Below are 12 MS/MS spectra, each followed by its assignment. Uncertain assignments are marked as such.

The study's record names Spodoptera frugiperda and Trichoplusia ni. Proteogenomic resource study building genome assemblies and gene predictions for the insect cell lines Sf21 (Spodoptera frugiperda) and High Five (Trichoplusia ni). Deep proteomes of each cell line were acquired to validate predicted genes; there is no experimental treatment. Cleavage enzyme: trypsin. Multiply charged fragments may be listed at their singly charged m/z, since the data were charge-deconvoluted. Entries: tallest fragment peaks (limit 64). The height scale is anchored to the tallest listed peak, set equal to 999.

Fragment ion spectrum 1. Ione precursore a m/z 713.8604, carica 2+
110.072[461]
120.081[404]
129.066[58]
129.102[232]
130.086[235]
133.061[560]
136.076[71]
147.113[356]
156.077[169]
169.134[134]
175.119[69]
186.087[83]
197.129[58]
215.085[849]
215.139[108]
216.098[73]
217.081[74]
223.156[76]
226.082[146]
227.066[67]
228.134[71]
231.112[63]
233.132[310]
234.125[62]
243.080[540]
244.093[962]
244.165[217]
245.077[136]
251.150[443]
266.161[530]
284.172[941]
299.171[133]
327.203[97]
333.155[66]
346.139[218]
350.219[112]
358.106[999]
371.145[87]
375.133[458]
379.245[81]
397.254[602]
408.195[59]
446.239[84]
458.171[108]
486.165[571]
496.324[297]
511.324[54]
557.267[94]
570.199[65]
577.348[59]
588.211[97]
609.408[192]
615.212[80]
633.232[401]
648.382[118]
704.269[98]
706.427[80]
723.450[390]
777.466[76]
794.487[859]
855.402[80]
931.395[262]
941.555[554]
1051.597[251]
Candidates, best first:
* C[Pyro-carbamidomethyl]VDQFANLVLHK: fair, 75%
* something unlisted: speculative, 25%
Precursor neutral mass: 1425.706 Da
Fragment matches: {"immonium H": 110.072, "immonium F": 120.081, "y1-H2O": 129.102, "y1-NH3": 130.086, "y1": 147.113, "internal-AN": 186.087, "a2": 215.085, "internal-DQ-CO": 216.098, "internal-LH-CO": 223.156, "internal-NL": 228.134, "b2": 243.080, "internal-DQ": 244.093, "internal-LH": 251.150, "y2-H2O": 266.161, "y2": 284.172, "internal-ANL": 299.171, "internal-NLV": 327.203, "internal-FAN": 333.155, "internal-VLH": 350.219, "b3": 358.106, "y3-H2O": 379.245, "y3": 397.254, "internal-FANL": 446.239, "a4": 458.171, "b4": 486.165, "y4": 496.324, "y5": 609.408, "b5": 633.232, "b6": 704.269, "y6-NH3": 706.427, "y6": 723.450, "y7-NH3": 777.466, "y7": 794.487, "b8": 931.395, "y8": 941.555}

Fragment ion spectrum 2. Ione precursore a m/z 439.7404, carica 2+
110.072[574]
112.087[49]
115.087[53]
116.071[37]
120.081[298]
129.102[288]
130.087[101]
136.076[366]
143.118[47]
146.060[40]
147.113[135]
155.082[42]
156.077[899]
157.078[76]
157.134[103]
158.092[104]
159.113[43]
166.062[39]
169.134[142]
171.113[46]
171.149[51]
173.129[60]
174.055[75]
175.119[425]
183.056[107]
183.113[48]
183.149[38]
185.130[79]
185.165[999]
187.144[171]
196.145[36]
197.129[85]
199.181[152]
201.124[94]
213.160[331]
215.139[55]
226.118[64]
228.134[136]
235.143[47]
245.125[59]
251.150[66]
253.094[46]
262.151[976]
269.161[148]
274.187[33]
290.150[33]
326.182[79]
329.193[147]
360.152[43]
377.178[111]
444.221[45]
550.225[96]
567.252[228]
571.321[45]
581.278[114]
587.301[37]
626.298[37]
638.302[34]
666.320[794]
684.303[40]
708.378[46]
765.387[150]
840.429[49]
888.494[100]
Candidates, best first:
* LVVW[Trp->Kynurenin]DSR: good, 90%
Calculated monoisotopic mass: 877.4658 Da | Precursor error: +0.5 ppm | Precursor neutral mass: 877.466 Da | Order not fixed by the main ion series: none
Fragment matches: {"immonium R-NH3": 112.087, "y1-NH3": 158.092, "y1": 175.119, "a2": 185.165, "b2": 213.160, "y2-NH3": 245.125, "y2": 262.151, "internal-VW[Trp->Kynurenin]": 290.150, "y3-NH3": 360.152, "y3": 377.178, "y4-NH3": 550.225, "y4": 567.252, "y5": 666.320, "y6": 765.387}

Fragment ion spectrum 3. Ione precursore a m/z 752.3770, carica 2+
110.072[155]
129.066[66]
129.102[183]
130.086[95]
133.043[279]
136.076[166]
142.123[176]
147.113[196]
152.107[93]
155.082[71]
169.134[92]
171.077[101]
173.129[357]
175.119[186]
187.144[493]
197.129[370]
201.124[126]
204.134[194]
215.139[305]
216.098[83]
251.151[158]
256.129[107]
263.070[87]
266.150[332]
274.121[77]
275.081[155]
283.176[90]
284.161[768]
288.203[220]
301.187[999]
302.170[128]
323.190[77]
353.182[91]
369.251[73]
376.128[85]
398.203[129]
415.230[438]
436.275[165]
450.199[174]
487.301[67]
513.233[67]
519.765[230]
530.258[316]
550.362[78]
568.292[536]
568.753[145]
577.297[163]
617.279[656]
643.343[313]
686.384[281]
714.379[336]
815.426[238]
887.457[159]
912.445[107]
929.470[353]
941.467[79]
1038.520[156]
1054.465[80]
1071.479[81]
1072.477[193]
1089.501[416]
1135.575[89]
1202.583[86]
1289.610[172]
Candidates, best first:
* LTSLC[Carbamidomethyl]NTALDNPGK: firm, 99%
Calculated monoisotopic mass: 1502.7399 Da | Precursor error: -0.3 ppm | Organism: Spodoptera frugiperda | Precursor neutral mass: 1502.739 Da | Order not fixed by the main ion series: L1-T2
Fragment matches: {"y1-H2O": 129.102, "y1-NH3": 130.086, "immonium C(cam)": 133.043, "y1": 147.113, "internal-PG": 155.082, "internal-SL-CO": 173.129, "a2": 187.144, "b2-H2O": 197.129, "internal-SL": 201.124, "y2": 204.134, "b2": 215.139, "internal-NT": 216.098, "internal-LC[Carbamidomethyl]": 274.121, "internal-C[Carbamidomethyl]N": 275.081, "y3-H2O": 283.176, "b3-H2O": 284.161, "y3": 301.187, "b3": 302.170, "internal-C[Carbamidomethyl]NT": 376.128, "y4-NH3": 398.203, "y4": 415.230, "y5-NH3": 513.233, "y5": 530.258, "y6": 643.343, "y7": 714.379, "y8": 815.426, "y9-NH3": 912.445, "y9": 929.470, "y10": 1089.501, "y11": 1202.583, "y12": 1289.610}

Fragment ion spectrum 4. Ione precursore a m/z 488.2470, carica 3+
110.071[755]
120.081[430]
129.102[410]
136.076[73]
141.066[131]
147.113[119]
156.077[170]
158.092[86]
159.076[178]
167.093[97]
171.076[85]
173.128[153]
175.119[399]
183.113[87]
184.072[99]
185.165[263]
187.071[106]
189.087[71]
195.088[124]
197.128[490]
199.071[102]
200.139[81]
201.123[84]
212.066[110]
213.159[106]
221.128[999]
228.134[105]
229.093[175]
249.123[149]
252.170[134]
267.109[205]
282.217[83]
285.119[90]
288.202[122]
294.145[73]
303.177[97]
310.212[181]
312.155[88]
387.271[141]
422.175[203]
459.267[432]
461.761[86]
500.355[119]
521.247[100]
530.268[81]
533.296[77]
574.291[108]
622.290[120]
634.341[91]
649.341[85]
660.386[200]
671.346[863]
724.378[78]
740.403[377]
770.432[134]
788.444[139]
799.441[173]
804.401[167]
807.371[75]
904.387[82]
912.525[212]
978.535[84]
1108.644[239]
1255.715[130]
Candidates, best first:
* ESIVLNNATVHEH: good, 95%
Calculated monoisotopic mass: 1461.7212 Da | Precursor error: -1.4 ppm | Organism: Spodoptera frugiperda | Precursor neutral mass: 1461.719 Da | Order not fixed by the main ion series: E1-N6, N7-A8
Fragment matches: {"immonium H": 110.071, "y1": 156.077, "a2": 189.087, "b2-H2O": 199.071, "y2-H2O": 267.109, "y2": 285.119, "b3-H2O": 312.155, "y3": 422.175, "y4": 521.247, "y5": 622.290, "y7": 807.371, "y8-NH3": 904.387}

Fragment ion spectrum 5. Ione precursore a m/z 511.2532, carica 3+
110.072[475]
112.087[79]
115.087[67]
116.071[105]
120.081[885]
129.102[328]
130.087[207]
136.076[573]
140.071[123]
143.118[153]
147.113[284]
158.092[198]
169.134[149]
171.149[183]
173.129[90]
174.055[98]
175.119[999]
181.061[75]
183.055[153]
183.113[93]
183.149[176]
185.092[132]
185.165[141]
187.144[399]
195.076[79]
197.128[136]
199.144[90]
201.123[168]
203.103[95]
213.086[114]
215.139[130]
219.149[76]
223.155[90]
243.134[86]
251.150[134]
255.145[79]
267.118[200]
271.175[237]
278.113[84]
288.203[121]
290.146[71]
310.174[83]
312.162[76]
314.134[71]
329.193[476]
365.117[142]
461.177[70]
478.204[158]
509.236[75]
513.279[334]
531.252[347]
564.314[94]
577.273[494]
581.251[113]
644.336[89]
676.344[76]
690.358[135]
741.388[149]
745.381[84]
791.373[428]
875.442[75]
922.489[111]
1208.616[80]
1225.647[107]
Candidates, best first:
* RIQDYDPISDGPR: firm, 99%
Calculated monoisotopic mass: 1530.7427 Da | Precursor error: -3.2 ppm | Precursor neutral mass: 1530.738 Da | Order not fixed by the main ion series: R1-D4, S9-D10, G11-P12
Fragment matches: {"immonium R-NH3": 112.087, "immonium Y": 136.076, "y1-NH3": 158.092, "y1": 175.119, "y2-NH3": 255.145, "y3": 329.193, "b4": 513.279, "y5": 531.252, "y6": 644.336, "b5": 676.344, "y7": 741.388, "b6": 791.373}

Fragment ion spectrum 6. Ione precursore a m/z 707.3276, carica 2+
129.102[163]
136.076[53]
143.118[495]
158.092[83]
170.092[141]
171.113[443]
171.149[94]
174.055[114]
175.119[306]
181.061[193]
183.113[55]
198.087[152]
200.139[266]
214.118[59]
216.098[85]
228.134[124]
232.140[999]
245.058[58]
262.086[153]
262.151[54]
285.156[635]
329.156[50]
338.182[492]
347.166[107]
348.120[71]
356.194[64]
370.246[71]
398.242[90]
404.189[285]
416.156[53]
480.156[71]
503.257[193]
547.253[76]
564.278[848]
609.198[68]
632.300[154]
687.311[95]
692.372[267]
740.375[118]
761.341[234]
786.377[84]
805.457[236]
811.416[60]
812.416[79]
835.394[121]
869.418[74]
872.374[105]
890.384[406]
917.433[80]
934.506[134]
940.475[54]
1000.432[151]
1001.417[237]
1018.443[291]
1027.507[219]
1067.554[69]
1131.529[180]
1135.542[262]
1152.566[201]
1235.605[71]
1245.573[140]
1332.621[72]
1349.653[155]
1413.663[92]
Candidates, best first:
* NM[Oxidation]W[Dioxidation]ELKPEYR: good, 90%
Calculated monoisotopic mass: 1412.6395 Da | Precursor error: +0.8 ppm | Precursor neutral mass: 1412.641 Da | Order not fixed by the main ion series: N1-M2, P7-E8
Fragment matches: {"immonium Y": 136.076, "y1-NH3": 158.092, "y1": 175.119, "b2-CH4SO": 198.087, "b2-NH3": 245.058, "b2": 262.086, "y2": 338.182, "b3-CH4SO": 416.156, "b3": 480.156, "y4-NH3": 547.253, "y4": 564.278, "b4": 609.198, "y5": 692.372, "b6-CH4SO": 786.377, "y6": 805.457, "y7": 934.506, "y8-NH3": 1135.542, "y8": 1152.566, "y9-CH4SO": 1235.605}

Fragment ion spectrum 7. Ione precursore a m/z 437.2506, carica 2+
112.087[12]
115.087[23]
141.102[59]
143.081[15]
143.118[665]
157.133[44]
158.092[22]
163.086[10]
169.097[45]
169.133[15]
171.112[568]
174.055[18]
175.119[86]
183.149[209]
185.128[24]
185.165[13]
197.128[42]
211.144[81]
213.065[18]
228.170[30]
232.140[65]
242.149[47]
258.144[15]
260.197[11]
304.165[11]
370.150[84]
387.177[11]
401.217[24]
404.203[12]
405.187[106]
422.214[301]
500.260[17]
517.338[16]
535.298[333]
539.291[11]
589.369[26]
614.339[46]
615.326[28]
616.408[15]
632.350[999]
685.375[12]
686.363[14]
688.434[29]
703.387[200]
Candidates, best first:
* GLAPLW[Trp->Kynurenin]GR: fair, 75%
* GIAPLW[Trp->Kynurenin]GR: speculative, 10%
Leucine and isoleucine cannot be told apart here.
Precursor neutral mass: 872.487 Da
Fragment matches for the leading candidate: {"immonium R-NH3": 112.087, "internal-AP-CO": 141.102, "a2": 143.118, "internal-LA-CO": 157.133, "y1-NH3": 158.092, "internal-AP": 169.097, "b2": 171.112, "y1": 175.119, "internal-PL-CO": 183.149, "internal-LA": 185.128, "internal-PL": 211.144, "y2": 232.140, "b3": 242.149, "internal-LW[Trp->Kynurenin]": 304.165, "internal-PLW[Trp->Kynurenin]": 401.217, "y3-H2O": 404.203, "y3-NH3": 405.187, "y3": 422.214, "y4": 535.298, "y5-NH3": 615.326, "y5": 632.350, "y6-NH3": 686.363, "y6": 703.387}

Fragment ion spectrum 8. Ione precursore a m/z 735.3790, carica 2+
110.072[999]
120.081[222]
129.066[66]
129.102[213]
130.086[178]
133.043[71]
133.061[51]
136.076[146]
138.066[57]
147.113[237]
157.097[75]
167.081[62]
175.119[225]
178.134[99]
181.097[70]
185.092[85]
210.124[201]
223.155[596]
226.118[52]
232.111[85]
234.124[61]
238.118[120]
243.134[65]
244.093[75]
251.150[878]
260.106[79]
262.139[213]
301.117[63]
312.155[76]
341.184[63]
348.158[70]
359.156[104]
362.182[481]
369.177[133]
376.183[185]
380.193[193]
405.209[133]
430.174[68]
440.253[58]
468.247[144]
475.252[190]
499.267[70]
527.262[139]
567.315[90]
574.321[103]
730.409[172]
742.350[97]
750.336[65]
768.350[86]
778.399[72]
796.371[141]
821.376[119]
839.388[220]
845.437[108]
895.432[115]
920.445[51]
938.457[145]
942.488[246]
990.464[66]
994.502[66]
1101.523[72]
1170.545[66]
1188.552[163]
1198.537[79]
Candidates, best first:
* HLEFPN[Deamidated]GVVVNDK at M+1: good, 90%
Calculated monoisotopic mass: 1467.7358 Da | Precursor neutral mass: 1468.743 Da (M+1 peak) | Order not fixed by the main ion series: H1-L2, G7-V8
Fragment matches: {"immonium H": 110.072, "immonium F": 120.081, "y1-H2O": 129.102, "y1-NH3": 130.086, "y1": 147.113, "internal-GV": 157.097, "a2": 223.155, "internal-LE": 243.134, "b2": 251.150, "y2": 262.139, "y3-NH3": 359.156, "b3-H2O": 362.182, "internal-PN[Deamidated]GV": 369.177, "y3": 376.183, "b3": 380.193, "internal-PN[Deamidated]GVV": 468.247, "y4": 475.252, "a4": 499.267, "b4": 527.262, "internal-PN[Deamidated]GVVV": 567.315, "y5": 574.321, "y7": 730.409, "y8": 845.437, "b8": 895.432, "y9": 942.488, "b9": 994.502}

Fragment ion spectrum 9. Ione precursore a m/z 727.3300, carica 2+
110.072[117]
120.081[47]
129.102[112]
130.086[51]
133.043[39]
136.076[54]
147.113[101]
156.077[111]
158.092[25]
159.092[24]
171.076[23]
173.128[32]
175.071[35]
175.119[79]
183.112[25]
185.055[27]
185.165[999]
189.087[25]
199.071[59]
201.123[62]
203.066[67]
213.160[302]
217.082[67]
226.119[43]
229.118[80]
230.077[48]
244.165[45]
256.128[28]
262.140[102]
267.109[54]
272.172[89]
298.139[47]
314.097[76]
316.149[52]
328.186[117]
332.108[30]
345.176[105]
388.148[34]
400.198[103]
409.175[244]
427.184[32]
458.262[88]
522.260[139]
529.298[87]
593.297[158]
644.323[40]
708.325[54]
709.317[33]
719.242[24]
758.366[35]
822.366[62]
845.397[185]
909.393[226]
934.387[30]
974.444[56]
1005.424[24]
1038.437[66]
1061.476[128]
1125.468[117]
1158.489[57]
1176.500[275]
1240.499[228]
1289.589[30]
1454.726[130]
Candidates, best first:
* VLDSESNDALM[Oxidation]DK at M+1: firm, 99%
Calculated monoisotopic mass: 1451.6450 Da | Precursor neutral mass: 1452.645 Da (M+1 peak) | Order not fixed by the main ion series: V1-L2
Fragment matches: {"y1-H2O": 129.102, "y1-NH3": 130.086, "y1": 147.113, "internal-DS-CO": 175.071, "internal-DS-H2O": 185.055, "a2": 185.165, "internal-SE-CO": 189.087, "internal-SE-H2O": 199.071, "internal-LD-CO": 201.123, "internal-DS": 203.066, "b2": 213.160, "internal-SE": 217.082, "internal-LD": 229.118, "internal-ND": 230.077, "y2": 262.140, "internal-LDS-H2O": 298.139, "internal-DSE-H2O": 314.097, "internal-LDS": 316.149, "b3": 328.186, "internal-DSE": 332.108, "y3-CH4SO": 345.176, "internal-SNDA": 388.148, "y3": 409.175, "y4-CH4SO": 458.262, "y4": 522.260, "y5-CH4SO": 529.298, "y5": 593.297, "y6-CH4SO": 644.323, "y6": 708.325, "y7-CH4SO": 758.366, "y7": 822.366, "y8-CH4SO": 845.397, "y8": 909.393, "y9-CH4SO": 974.444, "y9": 1038.437, "y10-CH4SO": 1061.476, "y10": 1125.468, "y11-CH4SO": 1176.500, "y11": 1240.499, "y12-CH4SO": 1289.589}

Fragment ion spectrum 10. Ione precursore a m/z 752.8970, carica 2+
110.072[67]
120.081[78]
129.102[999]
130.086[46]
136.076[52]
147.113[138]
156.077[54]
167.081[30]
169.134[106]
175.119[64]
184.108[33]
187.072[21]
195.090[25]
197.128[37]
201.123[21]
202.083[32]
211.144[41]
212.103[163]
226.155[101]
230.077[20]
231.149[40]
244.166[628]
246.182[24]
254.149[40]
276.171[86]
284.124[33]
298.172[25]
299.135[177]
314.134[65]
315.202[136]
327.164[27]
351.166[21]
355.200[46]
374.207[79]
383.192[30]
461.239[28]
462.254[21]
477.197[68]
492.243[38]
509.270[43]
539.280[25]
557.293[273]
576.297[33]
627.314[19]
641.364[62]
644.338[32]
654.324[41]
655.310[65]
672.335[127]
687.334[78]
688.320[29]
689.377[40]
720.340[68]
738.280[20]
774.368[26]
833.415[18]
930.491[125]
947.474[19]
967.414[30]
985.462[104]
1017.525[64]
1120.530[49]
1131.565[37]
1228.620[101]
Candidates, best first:
* FKPNSPLYPTDPK at M+1: firm, 99%
Calculated monoisotopic mass: 1502.7769 Da | Precursor neutral mass: 1503.779 Da (M+1 peak) | Order not fixed by the main ion series: F1-K2, P6-Y8, P9-D11
Fragment matches: {"immonium F": 120.081, "y1-H2O": 129.102, "y1-NH3": 130.086, "immonium Y": 136.076, "y1": 147.113, "y2-H2O": 226.155, "y2": 244.166, "b2": 276.171, "internal-PNS": 299.135, "internal-PTD": 314.134, "internal-PLY": 374.207, "internal-SPLY": 461.239, "internal-YPTD": 477.197, "y9++": 509.270, "y5-H2O": 539.280, "y5": 557.293, "b6-NH3": 654.324, "internal-PNSPLY": 672.335, "internal-PLYPTD": 687.334, "y8": 930.491, "y9": 1017.525, "y10": 1131.565, "y11": 1228.620}

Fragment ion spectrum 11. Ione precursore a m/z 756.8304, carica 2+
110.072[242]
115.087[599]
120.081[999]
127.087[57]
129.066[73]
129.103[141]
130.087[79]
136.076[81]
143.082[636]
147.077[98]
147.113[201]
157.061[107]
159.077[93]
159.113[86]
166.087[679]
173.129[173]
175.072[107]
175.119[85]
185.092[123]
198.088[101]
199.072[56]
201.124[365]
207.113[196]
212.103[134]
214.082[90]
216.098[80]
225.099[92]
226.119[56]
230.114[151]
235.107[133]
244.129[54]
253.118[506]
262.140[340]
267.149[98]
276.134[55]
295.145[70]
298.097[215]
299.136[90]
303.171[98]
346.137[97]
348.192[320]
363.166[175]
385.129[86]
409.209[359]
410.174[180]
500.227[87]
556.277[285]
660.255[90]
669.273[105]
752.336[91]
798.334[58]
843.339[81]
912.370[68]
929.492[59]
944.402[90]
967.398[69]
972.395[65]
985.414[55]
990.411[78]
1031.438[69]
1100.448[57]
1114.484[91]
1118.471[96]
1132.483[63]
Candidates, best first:
* AASSGNLC[Carbamidomethyl]HSFQSF: firm, 99%
Calculated monoisotopic mass: 1511.6463 Da | Precursor error: -0.1 ppm | Organism: Spodoptera frugiperda | Precursor neutral mass: 1511.646 Da | Order not fixed by the main ion series: S4-L7, H9-S10
Fragment matches: {"immonium H": 110.072, "a2": 115.087, "immonium F": 120.081, "b2": 143.082, "internal-SS-CO": 147.077, "internal-SS-H2O": 157.061, "internal-AS": 159.077, "y1": 166.087, "internal-SS": 175.072, "internal-QS-H2O": 198.088, "b3-H2O": 212.103, "internal-QS": 216.098, "internal-HS": 225.099, "b3": 230.114, "y2-H2O": 235.107, "y2": 253.118, "internal-FQ": 276.134, "internal-C[Carbamidomethyl]H": 298.097, "b4-H2O": 299.136, "internal-SSGN": 346.137, "y3-H2O": 363.166, "internal-C[Carbamidomethyl]HS": 385.129, "internal-HSFQ": 500.227, "y6": 752.336, "y7": 912.370, "b10-H2O": 967.398, "b10": 985.414, "b11-H2O": 1114.484, "b11": 1132.483}

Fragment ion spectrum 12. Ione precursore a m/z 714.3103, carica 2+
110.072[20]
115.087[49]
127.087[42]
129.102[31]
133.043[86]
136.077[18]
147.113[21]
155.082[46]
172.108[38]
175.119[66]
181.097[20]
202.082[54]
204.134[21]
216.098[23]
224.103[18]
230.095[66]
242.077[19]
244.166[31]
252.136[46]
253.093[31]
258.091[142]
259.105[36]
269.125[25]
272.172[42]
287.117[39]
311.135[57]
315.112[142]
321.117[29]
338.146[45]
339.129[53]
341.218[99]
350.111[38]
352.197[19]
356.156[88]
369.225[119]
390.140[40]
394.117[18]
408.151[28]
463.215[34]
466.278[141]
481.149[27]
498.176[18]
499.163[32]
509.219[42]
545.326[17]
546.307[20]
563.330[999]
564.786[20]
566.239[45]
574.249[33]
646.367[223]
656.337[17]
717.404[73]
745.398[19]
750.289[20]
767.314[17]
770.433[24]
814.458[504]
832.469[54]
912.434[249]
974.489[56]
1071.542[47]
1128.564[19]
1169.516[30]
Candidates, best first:
* SNGPC[Carbamidomethyl]PAT[Phospho]PPPPR: firm, 99%
Calculated monoisotopic mass: 1426.6065 Da | Precursor error: -0.3 ppm | Precursor neutral mass: 1426.606 Da | Order not fixed by the main ion series: S1-N2, P6-T8
Fragment matches: {"internal-GP-CO": 127.087, "immonium C(cam)": 133.043, "internal-GP": 155.082, "y1": 175.119, "b2": 202.082, "internal-PC[Carbamidomethyl]-CO": 230.095, "b3-NH3": 242.077, "internal-PC[Carbamidomethyl]": 258.091, "b3": 259.105, "internal-NGP": 269.125, "y2": 272.172, "internal-GPC[Carbamidomethyl]": 315.112, "b4-H2O": 338.146, "b4-NH3": 339.129, "internal-PAT[Phospho]": 350.111, "y3-NH3": 352.197, "b4": 356.156, "y3": 369.225, "y4": 466.278, "b5-H2O": 498.176, "b5-NH3": 499.163, "y5-NH3": 546.307, "y5": 563.330, "y11-H3PO4++": 564.786, "y6-H3PO4": 646.367, "y7-H3PO4": 717.404, "b8-H3PO4": 767.314, "y8-H3PO4": 814.458, "y8": 912.434, "y9-H3PO4": 974.489, "y10-H3PO4": 1071.542, "y11-H3PO4": 1128.564, "y10": 1169.516}